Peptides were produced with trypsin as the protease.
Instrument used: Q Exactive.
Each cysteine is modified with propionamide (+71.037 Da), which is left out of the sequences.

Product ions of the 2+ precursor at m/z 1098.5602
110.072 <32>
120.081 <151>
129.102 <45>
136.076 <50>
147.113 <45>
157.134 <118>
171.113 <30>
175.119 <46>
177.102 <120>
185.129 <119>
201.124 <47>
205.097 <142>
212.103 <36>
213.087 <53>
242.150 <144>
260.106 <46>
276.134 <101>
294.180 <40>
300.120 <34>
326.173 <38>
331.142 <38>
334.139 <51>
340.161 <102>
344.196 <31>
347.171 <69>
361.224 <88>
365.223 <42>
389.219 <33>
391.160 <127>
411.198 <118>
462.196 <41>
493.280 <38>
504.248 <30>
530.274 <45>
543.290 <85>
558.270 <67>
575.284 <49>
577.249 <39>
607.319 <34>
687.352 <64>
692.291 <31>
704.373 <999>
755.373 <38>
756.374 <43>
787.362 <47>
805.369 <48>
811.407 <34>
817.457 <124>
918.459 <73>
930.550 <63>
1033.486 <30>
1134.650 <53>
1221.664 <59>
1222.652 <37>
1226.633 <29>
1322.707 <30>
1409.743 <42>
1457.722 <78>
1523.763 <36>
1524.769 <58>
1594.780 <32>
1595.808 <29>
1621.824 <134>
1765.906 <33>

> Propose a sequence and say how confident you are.
AIGFADPDSTSGFLIPNQAFK
Estimated probability: 99%
Not ruled out: none close

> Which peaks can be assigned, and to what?
y6 (704.373), F immonium (120.081), b3 (242.150), GF internal (205.097), y15 (1621.824), GFAD internal (391.160), y7 (817.457), GF-CO internal (177.102), b2 (185.129), a2 (157.134), PNQA internal (411.198), PNQ internal (340.161), GFA internal (276.134), a4 (361.224), QAF internal (347.171), PNQAF internal (558.270), y6-NH3 (687.352), y8 (930.550), y11 (1221.664), y14 (1524.769), DP internal (213.087), FAD internal (334.139), b6 (575.284), b8 (787.362), y1 (147.113), y1-H2O (129.102), y3 (365.223), y13 (1409.743), y2 (294.180), y4 (493.280), PN internal (212.103), y5 (607.319), PDS internal (300.120), b4 (389.219), IG internal (171.113), y12 (1322.707)

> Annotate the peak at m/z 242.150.
The ion observed at m/z 242.150 is b3. It represents the first 3 residues (AIG), charge 1+.